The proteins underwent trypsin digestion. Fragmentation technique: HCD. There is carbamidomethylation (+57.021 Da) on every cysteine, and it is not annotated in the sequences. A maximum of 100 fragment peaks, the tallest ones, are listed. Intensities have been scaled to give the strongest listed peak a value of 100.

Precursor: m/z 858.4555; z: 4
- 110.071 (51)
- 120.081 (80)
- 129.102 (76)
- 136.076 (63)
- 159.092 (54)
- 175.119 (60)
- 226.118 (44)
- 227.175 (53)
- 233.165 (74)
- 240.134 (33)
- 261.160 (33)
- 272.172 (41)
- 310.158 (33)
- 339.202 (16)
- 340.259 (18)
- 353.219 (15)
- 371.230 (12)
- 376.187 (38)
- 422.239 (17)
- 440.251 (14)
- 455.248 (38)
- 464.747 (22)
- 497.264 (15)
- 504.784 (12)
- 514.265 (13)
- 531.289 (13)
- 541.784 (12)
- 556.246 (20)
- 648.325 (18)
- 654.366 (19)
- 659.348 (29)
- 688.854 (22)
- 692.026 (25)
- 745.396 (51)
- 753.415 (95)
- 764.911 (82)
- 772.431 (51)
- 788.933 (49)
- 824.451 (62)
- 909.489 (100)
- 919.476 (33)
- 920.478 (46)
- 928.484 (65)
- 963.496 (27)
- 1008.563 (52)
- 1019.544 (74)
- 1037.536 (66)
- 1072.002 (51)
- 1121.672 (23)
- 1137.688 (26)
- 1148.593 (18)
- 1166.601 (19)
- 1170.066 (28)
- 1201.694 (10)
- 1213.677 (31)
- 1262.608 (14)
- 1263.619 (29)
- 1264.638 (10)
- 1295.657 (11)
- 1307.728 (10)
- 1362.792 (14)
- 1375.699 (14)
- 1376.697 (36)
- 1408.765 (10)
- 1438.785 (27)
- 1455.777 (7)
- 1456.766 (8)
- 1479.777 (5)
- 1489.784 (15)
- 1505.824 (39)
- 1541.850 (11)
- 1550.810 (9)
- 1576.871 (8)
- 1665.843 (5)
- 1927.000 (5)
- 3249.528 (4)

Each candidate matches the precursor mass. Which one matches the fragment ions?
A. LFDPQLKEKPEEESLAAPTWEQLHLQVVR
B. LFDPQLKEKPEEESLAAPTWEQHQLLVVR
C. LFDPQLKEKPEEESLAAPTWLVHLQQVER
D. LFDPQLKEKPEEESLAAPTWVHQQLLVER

It's C: LFDPQLKEKPEEESLAAPTWLVHLQQVER. The b and y ions that match come to 14 for A, 14 for B, 21 for C and 14 for D.

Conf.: 0.99
Annotated peaks: 175.119 (y1+); 531.289 (y4+); 659.348 (y5+); 772.431 (y6+); 909.489 (y7+); 455.248 (y7++); 1008.563 (y8+); 504.784 (y8++); 1307.728 (y10+); 654.366 (y10++); 1408.765 (y11+); 1505.824 (y12+); 753.415 (y12++); 1576.871 (y13+); 788.933 (y13++); 824.451 (y14++); 1166.601 (y20++); 1479.777 (y25++); 261.160 (b2+); 376.187 (b3+); 963.496 (b17++); 514.265 (y4-NH3+); 233.165 (a2+); 226.118 (internal PQ); 240.134 (internal AAP); 339.202 (internal PQL); 353.219 (internal LAAP); 371.230 (internal LKE); 110.071 (imm H); 120.081 (imm F); 159.092 (imm W)